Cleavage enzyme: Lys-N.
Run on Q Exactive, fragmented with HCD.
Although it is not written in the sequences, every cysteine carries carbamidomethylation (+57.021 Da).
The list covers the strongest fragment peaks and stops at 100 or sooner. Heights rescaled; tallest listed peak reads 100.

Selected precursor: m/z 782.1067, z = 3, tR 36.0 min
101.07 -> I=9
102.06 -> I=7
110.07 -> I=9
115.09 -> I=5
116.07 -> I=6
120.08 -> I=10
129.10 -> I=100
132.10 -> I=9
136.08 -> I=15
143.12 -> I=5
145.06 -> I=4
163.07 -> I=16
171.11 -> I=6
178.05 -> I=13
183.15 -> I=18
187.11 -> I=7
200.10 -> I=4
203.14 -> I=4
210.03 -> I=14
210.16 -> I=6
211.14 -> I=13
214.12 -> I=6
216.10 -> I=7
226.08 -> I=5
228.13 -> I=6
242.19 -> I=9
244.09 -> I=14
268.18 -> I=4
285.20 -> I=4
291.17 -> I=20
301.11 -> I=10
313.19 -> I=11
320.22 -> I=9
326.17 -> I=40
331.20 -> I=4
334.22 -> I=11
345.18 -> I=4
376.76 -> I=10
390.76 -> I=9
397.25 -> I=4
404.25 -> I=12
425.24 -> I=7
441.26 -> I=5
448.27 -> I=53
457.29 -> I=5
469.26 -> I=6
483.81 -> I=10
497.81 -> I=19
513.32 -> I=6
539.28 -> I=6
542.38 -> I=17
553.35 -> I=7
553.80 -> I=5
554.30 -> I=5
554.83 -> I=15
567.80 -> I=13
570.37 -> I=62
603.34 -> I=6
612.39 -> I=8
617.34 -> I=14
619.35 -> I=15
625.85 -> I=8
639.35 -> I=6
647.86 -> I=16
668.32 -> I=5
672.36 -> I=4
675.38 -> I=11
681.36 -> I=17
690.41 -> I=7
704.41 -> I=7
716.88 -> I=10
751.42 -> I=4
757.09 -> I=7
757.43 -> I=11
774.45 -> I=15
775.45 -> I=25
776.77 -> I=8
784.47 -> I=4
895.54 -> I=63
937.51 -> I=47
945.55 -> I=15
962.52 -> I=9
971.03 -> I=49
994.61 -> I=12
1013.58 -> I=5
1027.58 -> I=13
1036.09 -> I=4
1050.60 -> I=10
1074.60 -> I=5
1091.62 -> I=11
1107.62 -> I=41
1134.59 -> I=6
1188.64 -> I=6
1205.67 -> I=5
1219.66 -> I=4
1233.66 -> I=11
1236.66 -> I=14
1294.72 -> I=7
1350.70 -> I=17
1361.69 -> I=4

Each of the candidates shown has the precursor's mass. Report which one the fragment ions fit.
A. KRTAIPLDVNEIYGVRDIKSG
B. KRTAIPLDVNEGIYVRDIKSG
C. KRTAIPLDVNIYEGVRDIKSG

Choice B, KRTAIPLDVNEGIYVRDIKSG. Ion matches (b and y): 24 for A, 28 for B and 21 for C.

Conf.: confident
What each peak is: 102.06: imm E, 136.08: imm Y, 143.12: int(GI-CO), 145.06: y2-H2O, 163.07: y2, 171.11: int(GI), 183.15: int(IP-CO), 211.14: int(IP), 214.12: int(VN), 216.10: int(NE-CO), 226.08: int(NE-H2O), 242.19: int(IK), 244.09: int(NE), 268.18: b2-NH3, 285.20: b2, 291.17: y3, 301.11: int(NEG), 326.17: int(PLD), 334.22: b6 2+, 390.76: b7 2+, 404.25: y4, 425.24: int(PLDV), 448.27: b8 2+, 457.29: b4, 469.26: y8 2+, 497.81: b9 2+, 513.32: int(RDIK), 539.28: int(PLDVN), 542.38: a5, 553.35: b5-NH3, 554.83: b10 2+, 570.37: b5, 619.35: b11 2+, 639.35: b12-NH3 2+, 647.86: b12 2+, 668.32: int(PLDVNE), 675.38: y6, 704.41: b13 2+, 716.88: y13-NH3 2+, 774.45: y7, 895.54: b8, 937.51: y8, 962.52: b17-NH3 2+, 971.03: b17 2+, 994.61: b9, 1027.58: b18 2+, 1050.60: y9, 1091.62: b19 2+, 1107.62: y10, 1236.66: y11, 1294.72: b12, 1350.70: y12